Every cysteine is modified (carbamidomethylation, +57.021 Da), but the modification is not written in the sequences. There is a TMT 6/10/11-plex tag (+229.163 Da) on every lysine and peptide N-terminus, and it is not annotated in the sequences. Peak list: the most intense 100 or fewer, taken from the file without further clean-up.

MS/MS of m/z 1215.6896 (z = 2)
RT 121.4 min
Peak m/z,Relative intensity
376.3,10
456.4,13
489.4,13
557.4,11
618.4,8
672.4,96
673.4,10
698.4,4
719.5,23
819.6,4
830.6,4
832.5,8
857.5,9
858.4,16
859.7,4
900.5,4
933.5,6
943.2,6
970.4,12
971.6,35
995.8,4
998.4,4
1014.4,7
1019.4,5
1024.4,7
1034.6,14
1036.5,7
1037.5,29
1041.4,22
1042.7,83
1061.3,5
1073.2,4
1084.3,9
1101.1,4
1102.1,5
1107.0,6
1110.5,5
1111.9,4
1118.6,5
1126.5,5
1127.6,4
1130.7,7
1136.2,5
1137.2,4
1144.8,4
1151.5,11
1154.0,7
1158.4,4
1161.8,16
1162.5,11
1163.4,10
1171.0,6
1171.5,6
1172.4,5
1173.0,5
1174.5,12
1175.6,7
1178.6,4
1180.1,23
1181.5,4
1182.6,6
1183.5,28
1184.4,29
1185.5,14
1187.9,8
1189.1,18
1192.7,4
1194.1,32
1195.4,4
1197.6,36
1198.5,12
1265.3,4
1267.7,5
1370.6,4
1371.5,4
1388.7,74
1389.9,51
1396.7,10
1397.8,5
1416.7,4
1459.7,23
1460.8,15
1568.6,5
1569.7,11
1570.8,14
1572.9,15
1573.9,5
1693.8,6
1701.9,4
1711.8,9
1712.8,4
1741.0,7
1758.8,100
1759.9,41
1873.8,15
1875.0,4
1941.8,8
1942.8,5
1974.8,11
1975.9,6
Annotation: 376.3 y1 | 456.4 b2 | 489.4 y2 | 557.4 b3 | 618.4 y3 | 672.4 b4 | 673.4 b4 13C | 719.5 y4 | 830.6 a6 | 832.5 y5 | 858.4 b6 | 933.5 y6 | 971.6 b7 | 1034.6 y7 | 1042.7 b8 | 1267.7 b10 | 1388.7 y10 | 1389.9 y10 13C | 1396.7 b11 | 1397.8 b11 13C | 1459.7 y11 | 1460.8 y11 13C | 1570.8 a13 | 1572.9 y12 | 1573.9 y12 13C | 1693.8 b14-H2O | 1701.9 y13 | 1711.8 b14 | 1712.8 b14 13C | 1741.0 y14-H2O | 1758.8 y14 | 1759.9 y14 13C
Likeliest peptide: IITN[+0.9840]GELAPQETTITEIK
ID confidence: 99%
Modified residues: deamidation on N4; Error: -1.0 ppm; Cleavages seen: 15 of 17; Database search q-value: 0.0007; From protein: Adenylate kinase isoenzyme 5 (Ak5, Q920P5); Position in protein: 186-203; Protein's organism: Mus musculus; Neutral mass: 2429.365 Da

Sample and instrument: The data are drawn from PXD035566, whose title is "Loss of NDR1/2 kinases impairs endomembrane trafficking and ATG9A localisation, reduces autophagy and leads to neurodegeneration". Species: Mus musculus. Sample details: strain: C57BL/6J background; material: hippocampus; time: postnatal day 20; extract: total proteome (phospho-enrichment flow-through), high-pH reversed-phase fraction; tmt mix: 5 control and 5 Ndr1/2 double knockout hippocampi; fraction: high-pH fraction 4. Enzyme used for proteolysis: trypsin. Tandem mass spectra were obtained on Orbitrap Eclipse by means of CID fragmentation. Fragments were measured at unit resolution, so match them within 0.5 m/z.